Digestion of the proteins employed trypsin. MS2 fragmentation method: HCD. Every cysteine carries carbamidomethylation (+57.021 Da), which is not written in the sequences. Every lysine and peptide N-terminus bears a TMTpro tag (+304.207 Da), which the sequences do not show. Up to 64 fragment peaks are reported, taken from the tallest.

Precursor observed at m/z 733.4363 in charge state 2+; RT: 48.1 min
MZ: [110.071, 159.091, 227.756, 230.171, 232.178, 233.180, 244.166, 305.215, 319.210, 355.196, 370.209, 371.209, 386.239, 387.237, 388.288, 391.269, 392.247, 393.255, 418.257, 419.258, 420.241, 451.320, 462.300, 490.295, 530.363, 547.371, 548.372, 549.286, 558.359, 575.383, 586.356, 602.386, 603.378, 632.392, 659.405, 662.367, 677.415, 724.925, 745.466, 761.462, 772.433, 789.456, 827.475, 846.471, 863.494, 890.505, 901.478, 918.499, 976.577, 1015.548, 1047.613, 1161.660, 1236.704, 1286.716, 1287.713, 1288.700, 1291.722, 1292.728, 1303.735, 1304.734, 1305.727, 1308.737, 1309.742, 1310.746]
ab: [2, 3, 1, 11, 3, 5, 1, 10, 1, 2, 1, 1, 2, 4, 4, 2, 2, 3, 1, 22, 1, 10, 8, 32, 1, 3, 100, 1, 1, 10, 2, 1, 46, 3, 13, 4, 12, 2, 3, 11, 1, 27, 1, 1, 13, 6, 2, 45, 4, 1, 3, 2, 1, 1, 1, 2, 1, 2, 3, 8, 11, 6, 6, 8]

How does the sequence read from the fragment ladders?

The precursor at m/z 733.4363 with charge 2+ has a neutral mass of 1464.858 Da.

The y-ion series, read from the C-terminus, with a start of 19.018 (water plus a proton):
y1 451.320: +432.302 = K(+304.21)
y2 548.372: +97.052 = P
y3 677.415: +129.043 = E
y4 863.494: +186.079 = W
y5 976.577: +113.083 = L/I
y6 1047.613: +71.036 = A
MH+ minus the last y ion: 418.25 = N with the terminal +304.21

With a proton (1.007) as the starting point, the b ladder from the N-terminus reads:
b1 419.258: +418.251 = N with the terminal +304.21
b2 490.295: +71.037 = A
b3 603.378: +113.083 = L/I
b4 789.456: +186.078 = W
b5 918.499: +129.043 = E
b6 1015.548: +97.049 = P
From the last b ion to the whole peptide (MH+, less water): 432.31 = K(+304.21)

Record: peptide NALWEPK, matched; mass 1464.859 Da, calculated. Caveat: nothing in these steps tells L from I.

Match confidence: 99%
Fragment ions:
548.372,y2
603.378,b3
918.499,b5
490.295,b2
789.456,b4
419.258,b1
659.405,y3-H2O
863.494,y4
677.415,y3
761.462,a4
451.320,y1
575.383,a3
305.215,whole tag
462.300,a2
890.505,a5
976.577,y5
1047.613,y6
159.091,imm W
901.478,b5-NH3
724.925,precursor-NH3^2+
586.356,b3-NH3
371.209,ALW internal
1015.548,b6
530.363,y2-H2O
846.471,y4-NH3
772.433,b4-NH3